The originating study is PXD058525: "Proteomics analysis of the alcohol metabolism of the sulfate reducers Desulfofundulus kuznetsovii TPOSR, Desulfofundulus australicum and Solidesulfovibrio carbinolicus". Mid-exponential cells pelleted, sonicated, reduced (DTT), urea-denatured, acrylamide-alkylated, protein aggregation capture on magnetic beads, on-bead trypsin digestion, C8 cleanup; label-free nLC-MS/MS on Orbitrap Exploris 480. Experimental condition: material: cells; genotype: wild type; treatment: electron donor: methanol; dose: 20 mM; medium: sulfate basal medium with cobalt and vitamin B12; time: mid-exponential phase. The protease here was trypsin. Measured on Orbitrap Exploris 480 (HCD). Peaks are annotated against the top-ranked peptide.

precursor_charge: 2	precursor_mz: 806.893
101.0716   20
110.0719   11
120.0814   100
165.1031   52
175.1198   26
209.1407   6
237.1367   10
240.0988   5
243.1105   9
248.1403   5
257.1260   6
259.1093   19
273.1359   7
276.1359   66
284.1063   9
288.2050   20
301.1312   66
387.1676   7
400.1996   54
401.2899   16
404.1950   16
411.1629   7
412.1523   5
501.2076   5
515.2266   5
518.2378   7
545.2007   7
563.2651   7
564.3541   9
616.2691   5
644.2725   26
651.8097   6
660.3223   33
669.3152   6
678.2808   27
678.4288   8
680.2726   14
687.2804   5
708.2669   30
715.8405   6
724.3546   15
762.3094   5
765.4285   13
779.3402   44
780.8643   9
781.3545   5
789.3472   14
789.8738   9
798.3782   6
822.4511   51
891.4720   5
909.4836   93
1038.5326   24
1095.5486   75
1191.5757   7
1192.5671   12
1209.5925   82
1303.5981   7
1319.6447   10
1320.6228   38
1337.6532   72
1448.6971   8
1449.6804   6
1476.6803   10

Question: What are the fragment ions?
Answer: {"imm(Q)": 101.07, "imm(F)": 120.08, "y1": 175.12, "int(QN)": 243.11, "a2": 248.14, "int(QQ)": 257.13, "b2-NH3": 259.11, "b2": 276.14, "y2": 288.21, "b3-NH3": 387.17, "y3": 401.29, "b3": 404.20, "b4-NH3": 501.21, "b4": 518.24, "y4": 564.35, "y12-H2O++": 660.32, "b6-NH3": 687.28, "y13-H2O++": 724.35, "y6": 765.43, "precursor-NH3++": 798.38, "y7": 822.45, "y8-H2O": 891.47, "y8": 909.48, "y9": 1038.53, "y10": 1095.55, "y11-H2O": 1191.58, "y11-NH3": 1192.57, "y11": 1209.59, "y12-H2O": 1319.64, "y12-NH3": 1320.62, "y12": 1337.65, "y13-NH3": 1448.70}

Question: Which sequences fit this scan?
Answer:
1. FQQNGESGSNYIIR [confident]

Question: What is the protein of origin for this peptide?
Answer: Branched-chain amino acid ABC transporter substrate-binding protein (C3Y92_19645, A0A4P6HPU2, Solidesulfovibrio carbinolicus), residues 342 to 355.

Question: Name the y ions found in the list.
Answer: y1, y2, y3, y4, y6, y7, y8, y9, y10, y11 and y12.

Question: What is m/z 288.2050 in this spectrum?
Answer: m/z 288.2050 is assigned as y2, that is, the last 2 residues (IR), charge 1+.